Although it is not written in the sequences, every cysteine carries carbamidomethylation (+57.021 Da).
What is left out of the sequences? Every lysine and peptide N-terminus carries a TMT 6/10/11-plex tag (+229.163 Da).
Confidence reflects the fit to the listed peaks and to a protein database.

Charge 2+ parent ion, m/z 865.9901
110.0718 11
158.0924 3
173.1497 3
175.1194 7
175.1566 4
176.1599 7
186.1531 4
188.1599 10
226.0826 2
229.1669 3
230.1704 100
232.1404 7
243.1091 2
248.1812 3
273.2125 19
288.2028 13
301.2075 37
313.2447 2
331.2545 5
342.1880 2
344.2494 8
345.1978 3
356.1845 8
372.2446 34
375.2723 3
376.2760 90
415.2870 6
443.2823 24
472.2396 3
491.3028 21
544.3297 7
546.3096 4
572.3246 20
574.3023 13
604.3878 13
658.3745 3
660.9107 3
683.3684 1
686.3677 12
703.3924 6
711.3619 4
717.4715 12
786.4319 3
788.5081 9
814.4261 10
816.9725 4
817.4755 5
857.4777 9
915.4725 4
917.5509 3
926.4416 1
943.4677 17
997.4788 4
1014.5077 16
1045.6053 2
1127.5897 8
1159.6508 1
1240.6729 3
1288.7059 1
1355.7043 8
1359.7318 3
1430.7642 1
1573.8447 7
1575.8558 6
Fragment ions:
y1 +K 376.2760
y2 +D 491.3028
y3 +I 604.3878
y4 +L 717.4715
y5 +A 788.5081
y6 +E 917.5509
y7 +Q 1045.6053
y8 +N 1159.6508
y9 +E 1288.7059
y10 +A 1359.7318
y11 +A 1430.7642
b1 +A 301.2075
b2 +A 372.2446
b3 +A 443.2823
b4 +E 572.3246
b5 +N 686.3677
b6 +Q 814.4261
b7 +E 943.4677
b8 +A 1014.5077
b9 +L 1127.5897
b10 +I 1240.6729
b11 +D 1355.7043
b7-NH3 926.4416
b8-NH3 997.4788
a1 273.2125
a2 344.2494
a3 415.2870
a4 544.3297
a5 658.3745
a6 786.4319
a7 915.4725
precursor-NH3²⁺ 857.4777
NQ internal 243.1091
whole tag 230.1704
Peptide call: AAAENQEALIDK
Match confidence: confident, 99%
Modified residues: only the fixed ones | Formula: C69[13C]8H129N17[15N]2O25 | Calculated monoisotopic mass: 1729.9616 Da | Error: +2.3 ppm | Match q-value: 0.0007 | Neutral mass: 1729.966 Da

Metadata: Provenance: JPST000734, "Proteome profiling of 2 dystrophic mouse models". In terms of species, the sample is from Mus musculus. Sample details: strain: C57BL/6 background; material: tibialis anterior muscle; health: mixed: healthy and Duchenne muscular dystrophy models; time: 16 weeks of age; multiplexed genotypes: wild type, mdx, mdx52 (3 mice each); fraction: IEF fraction 30. Protease for the digest: trypsin. Fragmentation was carried out by HCD, with Q Exactive as the instrument.